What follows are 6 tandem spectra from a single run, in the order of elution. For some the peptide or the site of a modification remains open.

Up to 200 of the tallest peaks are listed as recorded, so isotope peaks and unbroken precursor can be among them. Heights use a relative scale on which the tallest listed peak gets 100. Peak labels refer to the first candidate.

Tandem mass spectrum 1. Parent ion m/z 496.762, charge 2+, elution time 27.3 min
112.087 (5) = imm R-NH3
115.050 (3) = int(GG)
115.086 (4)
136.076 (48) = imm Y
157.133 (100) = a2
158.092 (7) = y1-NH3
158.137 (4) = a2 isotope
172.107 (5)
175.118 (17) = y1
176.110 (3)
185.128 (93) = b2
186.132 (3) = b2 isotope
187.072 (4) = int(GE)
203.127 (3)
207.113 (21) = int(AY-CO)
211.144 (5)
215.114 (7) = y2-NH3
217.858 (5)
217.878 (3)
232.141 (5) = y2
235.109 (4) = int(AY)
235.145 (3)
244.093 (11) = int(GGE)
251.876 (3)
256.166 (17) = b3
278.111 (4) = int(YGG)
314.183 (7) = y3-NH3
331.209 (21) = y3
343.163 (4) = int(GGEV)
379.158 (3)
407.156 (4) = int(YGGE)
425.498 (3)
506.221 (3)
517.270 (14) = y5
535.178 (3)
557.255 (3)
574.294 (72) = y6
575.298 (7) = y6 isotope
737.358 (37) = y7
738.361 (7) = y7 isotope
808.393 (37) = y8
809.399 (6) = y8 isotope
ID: ALAYGGEVGR
Match probability: 99%
Lower-ranked matches: none found
Modified residues: none
Chemical formula: C43H69N13O14
Calculated mass: 991.5087 Da
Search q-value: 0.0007
Precursor neutral mass: 991.509 Da
Specificity: one end was not made by the enzyme

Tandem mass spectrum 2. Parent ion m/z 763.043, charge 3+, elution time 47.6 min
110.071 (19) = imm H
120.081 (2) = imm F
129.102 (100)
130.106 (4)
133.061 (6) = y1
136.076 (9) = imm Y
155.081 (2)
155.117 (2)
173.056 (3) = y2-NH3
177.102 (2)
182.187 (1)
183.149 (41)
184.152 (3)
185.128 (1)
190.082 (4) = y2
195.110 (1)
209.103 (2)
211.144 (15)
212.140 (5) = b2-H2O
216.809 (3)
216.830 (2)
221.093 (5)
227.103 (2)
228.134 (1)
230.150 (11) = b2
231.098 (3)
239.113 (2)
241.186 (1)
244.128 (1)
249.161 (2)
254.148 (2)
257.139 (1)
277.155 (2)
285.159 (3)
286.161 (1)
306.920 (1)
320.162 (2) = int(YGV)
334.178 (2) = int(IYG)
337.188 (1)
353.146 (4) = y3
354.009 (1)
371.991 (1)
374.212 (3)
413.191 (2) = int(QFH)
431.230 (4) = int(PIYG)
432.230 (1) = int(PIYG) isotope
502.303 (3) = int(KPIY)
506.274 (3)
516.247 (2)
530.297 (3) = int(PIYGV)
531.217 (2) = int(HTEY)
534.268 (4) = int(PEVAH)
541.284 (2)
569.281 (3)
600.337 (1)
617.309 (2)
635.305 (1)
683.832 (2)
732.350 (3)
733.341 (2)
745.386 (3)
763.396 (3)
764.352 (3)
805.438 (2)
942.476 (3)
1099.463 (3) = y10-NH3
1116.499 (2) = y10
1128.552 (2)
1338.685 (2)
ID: TKPIYGVQFHPEVAHTEYGN
Match probability: 85%
Lower-ranked matches: none found
Modified residues: none
Chemical formula: C105H151N27O31
Calculated mass: 2286.1069 Da
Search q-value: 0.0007
Precursor neutral mass: 2286.107 Da
Specificity: one end was not made by the enzyme

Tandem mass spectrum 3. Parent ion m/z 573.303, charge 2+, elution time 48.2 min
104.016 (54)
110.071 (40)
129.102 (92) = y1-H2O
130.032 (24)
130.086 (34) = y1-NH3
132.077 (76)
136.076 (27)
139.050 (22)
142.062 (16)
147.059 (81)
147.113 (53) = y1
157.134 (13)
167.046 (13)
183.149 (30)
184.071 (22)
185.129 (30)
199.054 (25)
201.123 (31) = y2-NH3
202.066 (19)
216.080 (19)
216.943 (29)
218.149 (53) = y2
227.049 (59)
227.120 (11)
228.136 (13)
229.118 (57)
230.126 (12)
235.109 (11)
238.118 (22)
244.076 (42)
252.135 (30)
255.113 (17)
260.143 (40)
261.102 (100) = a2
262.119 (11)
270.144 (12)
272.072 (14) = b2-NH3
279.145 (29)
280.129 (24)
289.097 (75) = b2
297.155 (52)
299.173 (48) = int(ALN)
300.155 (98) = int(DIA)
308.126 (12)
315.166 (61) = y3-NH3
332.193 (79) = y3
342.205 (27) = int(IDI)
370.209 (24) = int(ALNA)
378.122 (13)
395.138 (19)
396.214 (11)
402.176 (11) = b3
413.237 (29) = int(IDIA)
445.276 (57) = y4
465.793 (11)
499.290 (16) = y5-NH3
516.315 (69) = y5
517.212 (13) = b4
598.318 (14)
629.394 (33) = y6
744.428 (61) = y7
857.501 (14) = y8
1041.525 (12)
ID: NC[+71.0371]IDIALNAK
Match probability: 75%
Lower-ranked matches: none found
Precursor neutral mass: 1144.591 Da

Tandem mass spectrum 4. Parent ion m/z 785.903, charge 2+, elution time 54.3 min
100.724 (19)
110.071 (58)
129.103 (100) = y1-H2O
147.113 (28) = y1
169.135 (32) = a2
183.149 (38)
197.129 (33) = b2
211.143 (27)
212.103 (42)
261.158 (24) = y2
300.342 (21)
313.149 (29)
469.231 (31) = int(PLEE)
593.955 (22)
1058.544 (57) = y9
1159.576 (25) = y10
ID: VPNTTPLEEIESNK
Match probability: 90%
Lower-ranked matches: none found
Modified residues: none
Chemical formula: C67H111N17O26
Calculated mass: 1569.7886 Da
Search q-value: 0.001
Precursor neutral mass: 1569.791 Da
Specificity: one end was not made by the enzyme

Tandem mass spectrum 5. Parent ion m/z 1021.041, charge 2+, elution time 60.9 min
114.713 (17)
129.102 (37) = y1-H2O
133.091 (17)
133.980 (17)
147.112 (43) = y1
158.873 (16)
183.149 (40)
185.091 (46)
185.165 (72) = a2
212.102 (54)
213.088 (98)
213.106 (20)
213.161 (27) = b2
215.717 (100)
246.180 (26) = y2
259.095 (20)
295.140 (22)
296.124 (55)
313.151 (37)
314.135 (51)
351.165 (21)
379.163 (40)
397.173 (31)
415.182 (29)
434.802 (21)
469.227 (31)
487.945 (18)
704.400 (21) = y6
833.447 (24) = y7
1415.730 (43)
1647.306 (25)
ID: IVPN[+0.9840]TTPLEEIESNKEVK
Match probability: 70%
Lower-ranked matches: IVPNTTPLEEIESNKEVK via the M+1 peak (5%); IVPNTTPLEEIESN[+0.9840]KEVK (5%)
Precursor neutral mass: 2040.067 Da

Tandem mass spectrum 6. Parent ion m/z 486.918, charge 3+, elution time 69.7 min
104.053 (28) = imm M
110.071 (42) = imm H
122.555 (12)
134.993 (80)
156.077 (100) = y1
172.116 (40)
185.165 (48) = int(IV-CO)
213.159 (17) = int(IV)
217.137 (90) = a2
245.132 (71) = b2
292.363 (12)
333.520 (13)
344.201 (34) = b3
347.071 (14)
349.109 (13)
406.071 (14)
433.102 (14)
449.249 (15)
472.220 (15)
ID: MIVILDNGGQYVH
Match probability: 60%
Lower-ranked matches: none found
Precursor neutral mass: 1457.732 Da

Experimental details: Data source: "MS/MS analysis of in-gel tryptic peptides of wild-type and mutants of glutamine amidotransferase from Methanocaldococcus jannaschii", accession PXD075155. Sample: Methanocaldococcus jannaschii. The study asks which residues near Asn109 catalyse its conversion to a stable succinimide in Methanocaldococcus jannaschii glutamine amidotransferase (MjGATase). Wild-type and single and double point-mutant proteins were purified, digested in-gel with trypsin and analysed by LC-MS/MS. The goal was to measure the proportions of intact Asn109, succinimide and Asp/isoAsp forms. Cleavage enzyme: trypsin. MS instrument: Q Exactive HF.